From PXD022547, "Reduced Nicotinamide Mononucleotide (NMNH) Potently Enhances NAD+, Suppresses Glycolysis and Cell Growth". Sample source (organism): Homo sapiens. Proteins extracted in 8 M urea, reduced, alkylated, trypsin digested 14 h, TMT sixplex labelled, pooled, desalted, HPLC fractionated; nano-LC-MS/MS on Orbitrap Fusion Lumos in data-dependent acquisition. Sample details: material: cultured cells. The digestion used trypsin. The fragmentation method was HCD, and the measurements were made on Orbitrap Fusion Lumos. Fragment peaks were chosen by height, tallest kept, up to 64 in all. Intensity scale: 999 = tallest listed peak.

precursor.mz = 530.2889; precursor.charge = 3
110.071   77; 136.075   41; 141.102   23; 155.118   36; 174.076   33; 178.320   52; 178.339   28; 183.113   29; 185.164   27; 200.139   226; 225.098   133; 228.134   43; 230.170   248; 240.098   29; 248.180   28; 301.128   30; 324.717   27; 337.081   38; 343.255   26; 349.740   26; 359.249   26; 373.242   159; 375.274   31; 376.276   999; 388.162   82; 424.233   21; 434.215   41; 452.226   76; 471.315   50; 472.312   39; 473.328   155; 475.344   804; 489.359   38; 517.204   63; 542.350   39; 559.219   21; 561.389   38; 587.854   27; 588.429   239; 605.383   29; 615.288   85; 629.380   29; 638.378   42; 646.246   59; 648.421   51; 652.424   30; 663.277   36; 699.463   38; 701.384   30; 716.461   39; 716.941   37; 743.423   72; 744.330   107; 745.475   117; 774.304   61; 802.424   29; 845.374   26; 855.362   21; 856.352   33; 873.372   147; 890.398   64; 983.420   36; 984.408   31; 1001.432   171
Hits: {"NISHYEEQLVK[TMT6plex]": 0.99}
Modified residues: a TMT 6/10/11-plex tag on K11
Chemical formula: C68[13C]4H114N17[15N]O22
Monoisotopic mass: 1587.8460 Da
Intensity explained: 69%
Cleavages seen: 8 of 10
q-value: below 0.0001
Protein match: cAMP-dependent protein kinase type II-alpha regulatory subunit (PRKAR2A, P13861)
Measured neutral mass: 1587.845 Da
Residues whose order the peaks leave open: N1-I2, S3-H4
Fragment ions: y1 at 376.276, y2 at 475.344, y3 at 588.429, b2 at 228.134, b4 at 452.226, b5 at 615.288, b6 at 744.330, b7 at 873.372, b8 at 1001.432, y1-NH3 at 359.249, y4-NH3 at 699.463, b4-H2O at 434.215, b7-H2O at 855.362, b7-NH3 at 856.352, b8-H2O at 983.420, b8-NH3 at 984.408, a2 at 200.139, a4 at 424.233, a7 at 845.374, int SH at 225.098, int HY at 301.128, int SHY at 388.162, int SHYE at 517.204, int HYEE at 559.219, Imm-H at 110.071, Imm-Y at 136.075, intact tag at 230.170